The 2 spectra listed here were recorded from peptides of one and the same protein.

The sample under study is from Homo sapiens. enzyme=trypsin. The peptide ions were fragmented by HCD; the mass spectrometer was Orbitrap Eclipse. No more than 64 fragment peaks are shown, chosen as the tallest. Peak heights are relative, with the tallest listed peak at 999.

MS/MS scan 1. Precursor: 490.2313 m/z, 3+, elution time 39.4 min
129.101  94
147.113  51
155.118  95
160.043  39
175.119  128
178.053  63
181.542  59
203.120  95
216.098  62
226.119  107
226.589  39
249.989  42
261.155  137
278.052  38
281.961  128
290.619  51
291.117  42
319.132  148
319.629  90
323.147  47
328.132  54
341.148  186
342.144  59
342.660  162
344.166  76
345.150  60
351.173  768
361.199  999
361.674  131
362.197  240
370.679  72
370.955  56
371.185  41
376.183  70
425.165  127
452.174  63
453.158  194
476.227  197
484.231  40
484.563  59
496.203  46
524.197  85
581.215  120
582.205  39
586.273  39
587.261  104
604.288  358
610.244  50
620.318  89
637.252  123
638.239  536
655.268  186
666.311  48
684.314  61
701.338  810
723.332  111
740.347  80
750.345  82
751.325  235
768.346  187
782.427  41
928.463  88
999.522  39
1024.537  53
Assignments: {"y1": 175.119, "y2": 361.199, "y3": 476.227, "y4": 604.288, "y5": 701.338, "y5++": 351.173, "y8": 928.463, "b7": 655.268, "b7++": 328.132, "b8": 768.346, "y2-NH3": 344.166, "y4-H2O": 586.273, "y4-NH3": 587.261, "y5-NH3": 684.314, "y5-NH3++": 342.660, "b4-H2O": 452.174, "b4-NH3": 453.158, "b4-H2O++": 226.589, "b5-NH3": 524.197, "b6-NH3": 581.215, "b6-H2O++": 290.619, "b7-H2O": 637.252, "b7-NH3": 638.239, "b7-H2O++": 319.132, "b8-H2O": 750.345, "b8-NH3": 751.325, "precursor-H2O+++": 484.231, "precursor-NH3+++": 484.563, "PQ internal": 226.119, "HAGG internal": 323.147, "PQD internal": 341.148}
Potential peptides:
* QCTHAGGLPQDWR (prob. 99%)

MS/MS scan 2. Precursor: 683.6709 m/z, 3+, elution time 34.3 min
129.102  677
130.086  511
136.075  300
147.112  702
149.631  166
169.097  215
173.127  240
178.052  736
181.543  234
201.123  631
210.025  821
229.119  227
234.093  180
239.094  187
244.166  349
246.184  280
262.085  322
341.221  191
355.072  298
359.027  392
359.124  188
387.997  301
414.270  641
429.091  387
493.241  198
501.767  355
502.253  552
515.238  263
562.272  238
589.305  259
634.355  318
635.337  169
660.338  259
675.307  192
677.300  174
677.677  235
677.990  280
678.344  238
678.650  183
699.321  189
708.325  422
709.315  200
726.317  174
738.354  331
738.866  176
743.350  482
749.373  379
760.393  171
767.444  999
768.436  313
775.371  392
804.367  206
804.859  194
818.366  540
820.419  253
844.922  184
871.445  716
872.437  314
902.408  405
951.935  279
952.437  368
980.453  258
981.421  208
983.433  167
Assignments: {"y1": 147.112, "y2": 246.184, "y4": 414.270, "y6": 634.355, "y7": 749.373, "y8": 820.419, "y9": 980.453, "b2": 262.085, "b4": 515.238, "b6": 743.350, "b7": 871.445, "b12++": 708.325, "b14++": 818.366, "b16++": 902.408, "b17++": 951.935, "y1-H2O": 129.102, "y1-NH3": 130.086, "b6-NH3": 726.317, "b12-H2O++": 699.321, "a2": 234.093, "precursor-NH3+++": 677.990, "Y immonium": 136.075, "b17++ isotope": 952.437}
Potential peptides:
* TC(cam)PRVEKPTC(cam)AN(deam)GYPAVK (prob. 99%)

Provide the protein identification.
Mucin-5AC (MUC5AC, P98088).